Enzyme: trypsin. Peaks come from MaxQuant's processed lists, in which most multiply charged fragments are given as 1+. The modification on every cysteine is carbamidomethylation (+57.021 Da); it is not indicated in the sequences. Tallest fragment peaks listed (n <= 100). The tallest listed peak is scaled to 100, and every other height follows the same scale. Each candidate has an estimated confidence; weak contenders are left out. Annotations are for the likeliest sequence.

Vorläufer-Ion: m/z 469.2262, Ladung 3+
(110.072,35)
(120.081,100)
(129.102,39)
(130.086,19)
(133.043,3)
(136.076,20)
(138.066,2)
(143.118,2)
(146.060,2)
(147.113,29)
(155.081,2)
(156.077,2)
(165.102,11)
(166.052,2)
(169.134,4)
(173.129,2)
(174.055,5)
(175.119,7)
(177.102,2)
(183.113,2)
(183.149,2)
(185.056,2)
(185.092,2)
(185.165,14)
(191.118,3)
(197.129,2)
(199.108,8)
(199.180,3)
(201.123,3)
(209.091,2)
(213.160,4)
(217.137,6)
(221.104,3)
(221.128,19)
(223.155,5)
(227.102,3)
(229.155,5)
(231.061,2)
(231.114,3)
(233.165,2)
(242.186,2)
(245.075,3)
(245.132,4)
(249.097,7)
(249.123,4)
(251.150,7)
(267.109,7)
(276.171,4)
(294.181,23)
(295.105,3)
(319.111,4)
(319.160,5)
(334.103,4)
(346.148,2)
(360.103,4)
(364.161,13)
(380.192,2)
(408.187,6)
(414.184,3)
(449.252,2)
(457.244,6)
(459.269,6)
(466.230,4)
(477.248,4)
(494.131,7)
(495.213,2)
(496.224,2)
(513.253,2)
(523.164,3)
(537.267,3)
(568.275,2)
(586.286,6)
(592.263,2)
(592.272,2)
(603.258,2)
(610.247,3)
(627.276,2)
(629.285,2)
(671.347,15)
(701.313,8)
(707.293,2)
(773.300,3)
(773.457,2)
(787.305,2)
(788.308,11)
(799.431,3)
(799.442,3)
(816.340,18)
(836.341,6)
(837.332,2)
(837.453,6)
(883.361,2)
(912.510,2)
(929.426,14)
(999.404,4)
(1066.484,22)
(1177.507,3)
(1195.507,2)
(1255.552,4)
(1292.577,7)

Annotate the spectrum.
147.113	y1
294.181	y2
457.244	y3
586.286	y4
701.313	y5
816.340	y6
929.426	y7
1066.484	y8
1292.577	y10
477.248	b4
129.102	y1-H2O
130.086	y1-NH3
276.171	y2-H2O
568.275	y4-H2O
1177.507	y9-H2O
183.149	a2
449.252	a4
199.108	internal PE-CO
209.091	internal PE-H2O
223.155	internal HL-CO
227.102	internal PE
231.061	internal N(+0.98)D
245.075	internal DE
249.097	internal EH-H2O
251.150	internal HL
267.109	internal EH
346.148	internal PEH-H2O
360.103	internal N(+0.98)DE
364.161	internal PEH
380.192	internal EHL
523.164	internal N(+0.98)DEY
592.272	internal PEHLN(+0.98)
110.072	Imm-H
120.081	Imm-F
136.076	Imm-Y

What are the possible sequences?
#1 LPEHLN(+0.98)DEYFK, confident

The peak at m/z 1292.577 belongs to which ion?
The signal at m/z 1292.577 corresponds to y10, namely the last 10 residues (PEHLNDEYFK), charge 1+.

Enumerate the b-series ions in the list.
b4.

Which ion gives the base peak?
Identity of m/z 120.081: Imm-F - the immonium ion of phenylalanine.